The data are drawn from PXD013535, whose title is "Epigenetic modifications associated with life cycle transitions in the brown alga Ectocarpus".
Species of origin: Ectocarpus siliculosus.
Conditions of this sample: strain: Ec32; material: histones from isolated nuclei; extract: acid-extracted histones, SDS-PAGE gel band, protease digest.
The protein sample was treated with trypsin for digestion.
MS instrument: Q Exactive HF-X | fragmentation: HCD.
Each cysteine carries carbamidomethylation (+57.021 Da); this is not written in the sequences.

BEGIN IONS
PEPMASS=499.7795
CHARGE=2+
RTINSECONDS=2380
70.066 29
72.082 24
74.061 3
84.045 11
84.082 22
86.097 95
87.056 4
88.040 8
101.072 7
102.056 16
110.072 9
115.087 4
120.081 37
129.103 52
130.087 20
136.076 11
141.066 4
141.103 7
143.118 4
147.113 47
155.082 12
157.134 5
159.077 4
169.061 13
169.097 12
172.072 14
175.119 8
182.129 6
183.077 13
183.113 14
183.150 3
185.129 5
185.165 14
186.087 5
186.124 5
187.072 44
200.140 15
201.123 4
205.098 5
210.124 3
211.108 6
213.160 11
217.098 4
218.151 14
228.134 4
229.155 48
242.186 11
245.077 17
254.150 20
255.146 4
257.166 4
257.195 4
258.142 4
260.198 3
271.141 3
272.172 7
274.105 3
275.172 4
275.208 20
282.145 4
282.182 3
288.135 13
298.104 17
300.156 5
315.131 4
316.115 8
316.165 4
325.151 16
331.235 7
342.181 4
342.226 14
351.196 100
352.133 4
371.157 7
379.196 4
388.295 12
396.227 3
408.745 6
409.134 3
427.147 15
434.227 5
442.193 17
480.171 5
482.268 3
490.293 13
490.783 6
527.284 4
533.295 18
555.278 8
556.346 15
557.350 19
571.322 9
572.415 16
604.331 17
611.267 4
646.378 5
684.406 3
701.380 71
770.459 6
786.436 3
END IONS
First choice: (-17.03)-QADEALLKK
Est. probability: 0.99
Mods: cyclisation to pyroglutamate on the N-terminus
Chemical formula: C44H75N11O15
Calculated monoisotopic mass: 997.5444 Da
Precursor error: +0.0 ppm
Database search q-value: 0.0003
Order taken from the database: Q1-A2, A5-L6
Matched peaks:
m/z 84.05: a1
m/z 84.08: K-NH3 immonium
m/z 86.10: L/I immonium
m/z 88.04: D immonium
m/z 101.07: Q immonium
m/z 102.06: E immonium
m/z 129.10: y1-H2O
m/z 130.09: y1-NH3
m/z 147.11: y1
m/z 155.08: a2
m/z 183.08: b2
m/z 275.21: y2
m/z 298.10: b3
m/z 316.12: internal-ADE
m/z 342.23: y6-H2O++
m/z 388.30: y3
m/z 408.75: y7++
m/z 409.13: b4-H2O
m/z 427.15: b4
m/z 480.17: b5-H2O
m/z 572.42: y5
m/z 611.27: b6
Likely interfering peptide: EGLPASDAIK, 2+, precursor 500.77. Ions: b2 187.07, y2 260.20, b3 300.16, y3 331.24, y5 533.30, b6 555.28, y6 604.33, y7 701.38